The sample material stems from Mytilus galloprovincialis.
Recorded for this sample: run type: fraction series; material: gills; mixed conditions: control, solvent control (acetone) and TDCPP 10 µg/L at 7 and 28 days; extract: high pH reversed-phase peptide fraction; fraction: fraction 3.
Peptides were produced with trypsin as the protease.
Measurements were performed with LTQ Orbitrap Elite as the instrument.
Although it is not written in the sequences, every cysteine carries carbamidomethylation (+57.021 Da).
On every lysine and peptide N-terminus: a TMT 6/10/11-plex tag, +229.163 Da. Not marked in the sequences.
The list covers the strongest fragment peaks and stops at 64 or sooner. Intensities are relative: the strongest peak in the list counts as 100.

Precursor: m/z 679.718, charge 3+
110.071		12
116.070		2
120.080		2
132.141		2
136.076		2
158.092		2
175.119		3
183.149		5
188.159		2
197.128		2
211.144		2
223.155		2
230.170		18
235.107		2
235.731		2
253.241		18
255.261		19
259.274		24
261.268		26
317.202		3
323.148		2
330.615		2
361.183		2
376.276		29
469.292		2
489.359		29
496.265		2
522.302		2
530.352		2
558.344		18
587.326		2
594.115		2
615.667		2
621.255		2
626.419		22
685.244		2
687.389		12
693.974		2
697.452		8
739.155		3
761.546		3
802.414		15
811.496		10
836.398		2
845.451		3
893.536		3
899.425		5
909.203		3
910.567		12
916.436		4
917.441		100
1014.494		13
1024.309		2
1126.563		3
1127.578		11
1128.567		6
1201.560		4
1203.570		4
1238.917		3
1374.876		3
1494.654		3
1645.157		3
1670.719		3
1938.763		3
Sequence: SQLEDDPIVNAHLK
Estimated confidence: almost certain
Calculated mass: 2036.1308 Da
Share of listed intensity explained: 64%
Cleavages seen: 12 of 13
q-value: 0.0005
Source protein: 26S proteasome regulatory subunit N6 (MGAL_10B067305, A0A8B6CCJ8)
Residues: 307-320
Neutral mass: 2036.132 Da
Order not fixed by the main ion series: Q2-L3
Matched peaks: y1 at 376.276, y2 at 489.359, y3 at 626.419, y4 at 697.452, y5 at 811.496, y6 at 910.567, b1 at 317.202, b3 at 558.344, b4 at 687.389, b5 at 802.414, b6 at 917.441, b7 at 1014.494, b8 at 1127.578, y6-NH3 at 893.536, b6-H2O at 899.425, a3 at 530.352, internal PI-CO at 183.149, internal PI at 211.144, internal NAH at 323.148, immonium H at 110.071, intact tag at 230.170